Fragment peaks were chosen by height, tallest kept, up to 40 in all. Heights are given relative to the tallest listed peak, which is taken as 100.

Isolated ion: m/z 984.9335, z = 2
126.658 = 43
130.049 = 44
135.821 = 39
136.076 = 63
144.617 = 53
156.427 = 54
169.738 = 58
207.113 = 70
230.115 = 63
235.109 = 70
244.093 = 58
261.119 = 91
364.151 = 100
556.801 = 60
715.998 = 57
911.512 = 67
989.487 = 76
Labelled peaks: 261.119: y2 +NQ; 235.109: b2 +AY; 364.151: b3 +E; 130.049: y1-NH3; 244.093: y2-NH3; 207.113: a2; 230.115: internal TQ; 136.076: imm Y
Putative IDs:
1) AYEMTQEQPSNINTTNQ (toss-up, 60%)
Neutral mass: 1967.852 Da

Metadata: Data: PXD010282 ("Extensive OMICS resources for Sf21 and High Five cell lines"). Species in the dataset: Spodoptera frugiperda and Trichoplusia ni. Sample conditions: strain: High Five; material: cells; extract: tryptic peptides, high pH reversed-phase prefractionated; method: MaxQuant Andromeda peak list, HCD FTMS. Proteins were proteolysed with trypsin. These are deconvoluted peaks, so an ion of higher charge, the precursor included, can appear at its 1+ m/z.